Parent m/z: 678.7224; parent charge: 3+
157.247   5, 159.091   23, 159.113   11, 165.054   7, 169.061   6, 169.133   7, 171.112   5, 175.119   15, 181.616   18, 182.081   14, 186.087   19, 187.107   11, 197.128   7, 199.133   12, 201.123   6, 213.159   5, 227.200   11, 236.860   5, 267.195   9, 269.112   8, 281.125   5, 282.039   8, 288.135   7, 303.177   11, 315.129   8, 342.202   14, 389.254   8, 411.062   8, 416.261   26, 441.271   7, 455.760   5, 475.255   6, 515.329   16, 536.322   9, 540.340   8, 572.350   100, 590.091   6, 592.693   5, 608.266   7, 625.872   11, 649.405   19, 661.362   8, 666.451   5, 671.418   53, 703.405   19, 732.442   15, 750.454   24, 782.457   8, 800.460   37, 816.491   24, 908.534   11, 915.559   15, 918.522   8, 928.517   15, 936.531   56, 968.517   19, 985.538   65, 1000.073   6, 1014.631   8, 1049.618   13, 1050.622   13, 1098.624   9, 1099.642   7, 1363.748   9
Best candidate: KFIFLTWIGQEVGVIQR [firm, 99%]
Mods: none; Theoretical neutral mass: 2033.1462 Da; Precursor mass error: -0.4 ppm; Order not shown by the fragments: K1-I3
Assignments: 159.091 (immonium W); 171.112 (int IG); 175.119 (y1+); 186.087 (int GQ); 213.159 (int VI); 288.135 (int TW); 303.177 (y2+); 315.129 (int GQE); 389.254 (b3+); 416.261 (y3+); 455.760 (y8-H2O++); 515.329 (y4+); 536.322 (b4+); 572.350 (y5+); 649.405 (b5+); 671.418 (y6+); 732.442 (b6-H2O+); 750.454 (b6+); 782.457 (y7-H2O+); 800.460 (y7+); 908.534 (a7+); 918.522 (b7-H2O+); 928.517 (y8+); 936.531 (b7+); 968.517 (y9-NH3+); 985.538 (y9+); 1049.618 (b8+); 1050.622 (b8+ 13C); 1098.624 (y10+); 1363.748 (b11+)

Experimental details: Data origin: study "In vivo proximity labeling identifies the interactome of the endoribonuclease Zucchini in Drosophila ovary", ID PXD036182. Organism(s): Drosophila melanogaster. Conditions of this sample: material: ovary; extract: streptavidin-enriched biotinylated peptides. The proteins had been digested by trypsin. Fragmentation by HCD; spectra measured on Orbitrap Eclipse.